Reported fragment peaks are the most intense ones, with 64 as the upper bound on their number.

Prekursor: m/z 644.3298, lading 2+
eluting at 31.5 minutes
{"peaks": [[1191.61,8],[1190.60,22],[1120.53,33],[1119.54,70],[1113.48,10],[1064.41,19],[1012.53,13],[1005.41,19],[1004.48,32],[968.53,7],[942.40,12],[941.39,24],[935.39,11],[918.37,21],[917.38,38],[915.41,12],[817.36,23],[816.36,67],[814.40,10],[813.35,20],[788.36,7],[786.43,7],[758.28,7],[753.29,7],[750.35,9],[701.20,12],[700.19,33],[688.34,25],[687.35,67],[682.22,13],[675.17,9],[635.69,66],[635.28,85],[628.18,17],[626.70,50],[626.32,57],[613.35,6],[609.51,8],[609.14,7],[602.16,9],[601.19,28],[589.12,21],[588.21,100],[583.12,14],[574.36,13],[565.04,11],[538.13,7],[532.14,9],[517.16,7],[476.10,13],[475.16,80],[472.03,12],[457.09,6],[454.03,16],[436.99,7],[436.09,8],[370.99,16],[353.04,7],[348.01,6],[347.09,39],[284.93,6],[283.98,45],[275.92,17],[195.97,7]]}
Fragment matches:
347.09,y(3) +ATR
475.16,y(4) +Q
588.21,y(5) +L
687.35,y(6) +V
816.36,y(7) +E
917.38,y(8) +T
1004.48,y(9) +S
1119.54,y(10) +D
1190.60,y(11) +A
283.98,b(3) +PAD
370.99,b(4) +S
472.03,b(5) +T
601.19,b(6) +E
700.19,b(7) +V
813.35,b(8) +L
941.39,b(9) +Q
1012.53,b(10) +A
1113.48,b(11) +T
457.09,y(4)-H2O
353.04,b(4)-H2O
454.03,b(5)-H2O
583.12,b(6)-H2O
682.22,b(7)-H2O
635.28,p-H2O^2
476.10,y(4) 13C
589.12,y(5) 13C
602.16,b(6) 13C
688.34,y(6) 13C
701.20,b(7) 13C
814.40,b(8) 13C
817.36,y(7) 13C
918.37,y(8) 13C
942.40,b(9) 13C
1005.41,y(9) 13C
1120.53,y(10) 13C
1191.61,y(11) 13C
Candidate sequences:
1. PADSTEVLQATR, 99%
Modifications: none; Formula: C53H90N16O21; Calculated mass: 1286.6466 Da; Observed mass: 1286.645 Da

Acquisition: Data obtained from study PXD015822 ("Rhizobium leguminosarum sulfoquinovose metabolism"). Source species: Rhizobium cf. leguminosarum. Recorded for this sample: material: whole cell lysate; treatment: sulfoquinovose. Protease for the digest: trypsin. Measured on LTQ Orbitrap Elite (CID). Fragment masses are of low resolution, good to about 0.5 m/z.